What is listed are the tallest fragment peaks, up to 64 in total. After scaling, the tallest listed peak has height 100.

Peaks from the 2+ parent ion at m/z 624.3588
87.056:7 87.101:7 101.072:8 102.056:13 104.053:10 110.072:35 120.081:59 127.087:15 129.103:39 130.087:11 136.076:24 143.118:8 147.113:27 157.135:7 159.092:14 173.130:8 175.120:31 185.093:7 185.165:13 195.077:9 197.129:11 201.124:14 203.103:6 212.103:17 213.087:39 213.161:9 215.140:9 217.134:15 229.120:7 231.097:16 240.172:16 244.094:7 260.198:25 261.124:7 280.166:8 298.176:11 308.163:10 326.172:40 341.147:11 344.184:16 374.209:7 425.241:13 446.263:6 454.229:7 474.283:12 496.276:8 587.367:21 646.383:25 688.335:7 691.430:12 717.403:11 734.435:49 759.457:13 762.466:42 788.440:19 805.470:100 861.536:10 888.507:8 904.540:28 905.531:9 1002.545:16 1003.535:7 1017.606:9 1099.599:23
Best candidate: ETLVAFLK[+43.0058]QR
Assignment confidence: high
Other candidates: none close
Theoretical neutral mass: 1246.7034 Da | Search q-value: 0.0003 | Source protein: FkbM family methyltransferase (HWQ14_13505, A0A7H8UFA6) | Position in protein: 151-160 | Protein's organism: Enterobacter cloacae | Order not shown by the fragments: E1-T2, K8-Q9
Fragment matches: 805.470 (y6), 120.081 (F immonium), 734.435 (y5), 326.172 (b3-H2O), 213.087 (b2-H2O), 175.120 (y1), 904.540 (y7), 587.367 (y4), 788.440 (y6-NH3), 344.184 (b3), 231.097 (b2), 425.241 (b4-H2O), 185.165 (int. LV-CO), 102.056 (a1), 474.283 (y3), 197.129 (int. TL-H2O), 717.403 (y5-NH3), 215.140 (int. TL), 213.161 (int. LV), 496.276 (b5-H2O), 101.072 (Q immonium), 203.103 (a2)

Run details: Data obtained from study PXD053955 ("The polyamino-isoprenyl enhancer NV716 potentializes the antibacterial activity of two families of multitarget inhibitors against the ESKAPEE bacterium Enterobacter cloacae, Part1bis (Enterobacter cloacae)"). Organism of origin: Enterobacter cloacae. The study tests whether the membrane-permeabilizing enhancer NV716 lets oxadiazolone (OX) and cyclipostin/cyclophostin (CyC) inhibitors act on Enterobacter cloacae. It identifies their protein targets by click-chemistry activity-based protein profiling. Cultures were treated with alkyne probes iBPyneOX or CyC32yne plus NV716, or DMSO plus NV716 as the control. Biotin-clicked proteins were enriched on streptavidin and compared by label-free quantification. Conditions of this sample: strain: ATCC 23355; material: cell lysate; extract: streptavidin enrichment of click-labelled proteins. Digestion enzyme: trypsin. The instrument in this experiment was Q Exactive Plus. Where isotope peaks gave a fragment's charge, it was converted to its singly charged m/z.